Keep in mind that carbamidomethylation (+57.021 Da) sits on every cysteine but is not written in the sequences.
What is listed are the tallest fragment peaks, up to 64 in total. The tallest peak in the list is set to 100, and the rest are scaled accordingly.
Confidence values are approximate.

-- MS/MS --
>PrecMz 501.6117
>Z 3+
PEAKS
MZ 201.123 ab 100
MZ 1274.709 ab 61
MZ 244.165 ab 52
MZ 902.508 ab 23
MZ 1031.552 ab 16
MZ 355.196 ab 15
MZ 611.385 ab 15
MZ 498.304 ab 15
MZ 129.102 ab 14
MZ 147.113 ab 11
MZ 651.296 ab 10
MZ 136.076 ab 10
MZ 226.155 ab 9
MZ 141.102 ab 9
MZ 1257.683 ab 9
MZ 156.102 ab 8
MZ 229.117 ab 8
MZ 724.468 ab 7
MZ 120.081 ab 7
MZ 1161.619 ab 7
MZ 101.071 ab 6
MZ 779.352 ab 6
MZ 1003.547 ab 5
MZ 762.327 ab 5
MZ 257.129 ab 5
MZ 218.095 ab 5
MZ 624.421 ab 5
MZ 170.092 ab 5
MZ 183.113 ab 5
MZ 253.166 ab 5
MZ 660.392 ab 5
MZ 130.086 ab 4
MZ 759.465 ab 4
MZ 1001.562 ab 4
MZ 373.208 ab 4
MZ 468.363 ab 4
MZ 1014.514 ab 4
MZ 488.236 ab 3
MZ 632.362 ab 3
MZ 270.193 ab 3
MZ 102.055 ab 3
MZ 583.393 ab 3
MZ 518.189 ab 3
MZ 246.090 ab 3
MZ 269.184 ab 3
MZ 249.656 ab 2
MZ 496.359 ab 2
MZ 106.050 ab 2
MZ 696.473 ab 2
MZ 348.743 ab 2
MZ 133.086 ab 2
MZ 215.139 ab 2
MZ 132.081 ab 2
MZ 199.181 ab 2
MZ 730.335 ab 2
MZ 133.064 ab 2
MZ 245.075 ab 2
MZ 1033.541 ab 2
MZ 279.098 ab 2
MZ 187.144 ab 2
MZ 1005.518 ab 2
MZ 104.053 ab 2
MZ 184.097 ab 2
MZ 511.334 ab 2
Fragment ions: y1 = 147.113; y2 = 244.165; y3 = 373.208; y4 = 488.236; y5 = 651.296; y6 = 779.352; y8 = 1005.518; y9 = 1161.619; y10 = 1274.709; b2 = 229.117; b4 = 498.304; b4++ = 249.656; b5 = 611.385; b6 = 724.468; y1-H2O = 129.102; y1-NH3 = 130.086; y2-H2O = 226.155; y3-H2O = 355.196; y6-NH3 = 762.327; y10-NH3 = 1257.683; a2 = 201.123; a5 = 583.393; a6 = 696.473; internal-DE = 245.075; internal-LR = 270.193; internal-YD = 279.098; internal-ILRL = 496.359; internal-RLIQ = 511.334; imm(Q) = 101.071; imm(E) = 102.055; imm(Y) = 136.076
Call: DILRLIQYDEPK
Assignment confidence: 0.99
Close rivals: none in contention
Modified residues: none | Chemical formula: C68H111N17O21 | Intensity explained: 72% | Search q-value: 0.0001 | Species: Danio rerio | Neutral mass: 1501.813 Da | Residues the ladder does not order: D1-I2

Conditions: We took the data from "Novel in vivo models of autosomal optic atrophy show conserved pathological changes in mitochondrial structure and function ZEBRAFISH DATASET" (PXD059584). The material is from Danio rerio. The sample: material: larval heads. Cleaved with trypsin. The instrument in this experiment was Q Exactive. The peak lists were processed by MaxQuant, which moves fragments of known charge to their 1+ m/z.